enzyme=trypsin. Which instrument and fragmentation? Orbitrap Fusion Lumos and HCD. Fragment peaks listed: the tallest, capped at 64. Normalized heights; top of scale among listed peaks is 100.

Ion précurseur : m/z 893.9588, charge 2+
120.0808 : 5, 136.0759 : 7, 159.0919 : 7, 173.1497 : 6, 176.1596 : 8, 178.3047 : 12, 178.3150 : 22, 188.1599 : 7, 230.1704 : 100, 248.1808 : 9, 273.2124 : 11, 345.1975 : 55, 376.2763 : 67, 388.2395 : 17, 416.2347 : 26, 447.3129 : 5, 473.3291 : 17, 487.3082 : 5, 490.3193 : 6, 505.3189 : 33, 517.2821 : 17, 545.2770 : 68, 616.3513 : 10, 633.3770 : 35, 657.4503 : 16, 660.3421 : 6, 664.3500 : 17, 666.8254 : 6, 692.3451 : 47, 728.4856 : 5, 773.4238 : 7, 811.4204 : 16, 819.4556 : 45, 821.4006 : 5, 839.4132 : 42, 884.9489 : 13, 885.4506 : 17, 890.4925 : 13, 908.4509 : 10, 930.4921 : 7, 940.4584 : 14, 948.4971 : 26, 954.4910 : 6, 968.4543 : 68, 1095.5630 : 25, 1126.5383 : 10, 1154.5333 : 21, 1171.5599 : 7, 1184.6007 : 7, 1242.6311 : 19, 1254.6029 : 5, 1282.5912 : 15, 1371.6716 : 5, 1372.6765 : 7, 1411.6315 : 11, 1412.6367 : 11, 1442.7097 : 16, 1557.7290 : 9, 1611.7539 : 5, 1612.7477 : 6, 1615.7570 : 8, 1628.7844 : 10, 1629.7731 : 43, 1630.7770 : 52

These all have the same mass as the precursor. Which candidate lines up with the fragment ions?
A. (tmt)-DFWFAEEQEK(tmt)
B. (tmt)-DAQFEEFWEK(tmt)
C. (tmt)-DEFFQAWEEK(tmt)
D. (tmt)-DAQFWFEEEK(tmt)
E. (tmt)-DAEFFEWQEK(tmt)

E

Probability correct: 99%
Ions assigned: 120.0808 Imm-F, 159.0919 Imm-W, 230.1704 cleaved tag, 345.1975 b1, 376.2763 y1, 388.2395 a2, 416.2347 b2, 487.3082 y2-18, 505.3189 y2, 517.2821 a3, 545.2770 b3, 616.3513 y3-17, 633.3770 y3, 664.3500 a4, 692.3451 b4, 811.4204 a5, 819.4556 y4, 821.4006 b5-18, 839.4132 b5, 884.9489 prec-18^2, 885.4506 prec-17^2, 930.4921 y5-18, 940.4584 a6, 948.4971 y5, 968.4543 b6, 1095.5630 y6, 1126.5383 a7, 1154.5333 b7, 1242.6311 y7, 1254.6029 a8, 1282.5912 b8, 1371.6716 y8, 1372.6765 y8 iso1, 1411.6315 b9, 1412.6367 b9 iso1, 1442.7097 y9